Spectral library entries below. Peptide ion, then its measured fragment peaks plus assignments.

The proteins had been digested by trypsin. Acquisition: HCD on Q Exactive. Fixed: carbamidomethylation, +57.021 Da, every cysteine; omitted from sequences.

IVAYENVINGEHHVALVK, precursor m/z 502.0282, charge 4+
	143.118 : 18
	147.113 : 62 "y1+"
	157.133 : 8
	169.097 : 6
	171.112 : 11
	173.129 : 5
	183.113 : 5
	185.128 : 7
	185.165 : 95 "a2+"
	186.124 : 15
	207.113 : 69
	213.160 : 43 "b2+"
	214.118 : 11
	226.082 : 14
	228.134 : 10
	235.107 : 27
	237.123 : 58
	239.176 : 5
	242.150 : 5
	244.092 : 22
	246.181 : 36 "y2+"
	262.119 : 5
	265.118 : 21
	267.149 : 100
	280.129 : 5
	284.197 : 28 "b3+"
	289.155 : 5
	293.113 : 14
	294.181 : 9
	295.144 : 16
	343.161 : 9 "internal ENV"
	351.202 : 36
	359.264 : 10 "y3+"
	364.150 : 7 "internal AYE"
	373.173 : 10
	402.248 : 18 "y7++"
	407.156 : 17 "internal YEN"
	419.264 : 10 "a4+"
	421.256 : 5 "internal HVAL"
	429.714 : 13
	430.301 : 19 "y4+"
	438.173 : 6 "internal NGEH"
	447.258 : 7 "b4+"
	448.219 : 7
	454.209 : 6
	463.219 : 6 "internal VAYE"
	466.229 : 36
	478.193 : 10 "internal AYEN"
	486.258 : 5
	495.280 : 15 "y9++"
	500.273 : 5
	506.226 : 6 "internal YENV"
	529.370 : 11 "y5+"
	535.280 : 6
	543.788 : 17 "y10-NH3++"
	552.301 : 65 "y10++"
	557.787 : 6
	558.289 : 8 "b5-H2O+"
	575.233 : 7
	576.303 : 7 "b5+"
	577.262 : 20
	594.324 : 8
	595.273 : 14
	600.332 : 6 "y11-NH3++"
	608.843 : 41 "y11++"
	614.337 : 6
	645.323 : 11
	658.382 : 7 "y12++"
	658.880 : 7 "y12++ M+1"
	666.430 : 18 "y6+"
	673.320 : 7 "b6-NH3+"
	674.299 : 10
	690.345 : 19 "b6+"
	691.302 : 5
	692.288 : 17
	709.314 : 83
	715.399 : 7 "y13++"
	715.901 : 7 "y13++ M+1"
	728.311 : 7
	741.392 : 44
	744.382 : 6
	745.333 : 16
	760.429 : 5
	770.915 : 6 "y14-H2O++"
	771.413 : 10 "y14-H2O++ M+1"
	779.921 : 5 "y14++"
	780.421 : 6 "y14++ M+1"
	787.385 : 5
	789.412 : 9 "b7+"
	803.490 : 14 "y7+"
	839.366 : 6
	856.382 : 44
	858.422 : 23
	871.463 : 5
	957.491 : 12
	971.503 : 10
	989.552 : 9 "y9+"
	1070.573 : 7
	1103.594 : 15 "y10+"
	1216.681 : 6 "y11+"
Match confidence: 99%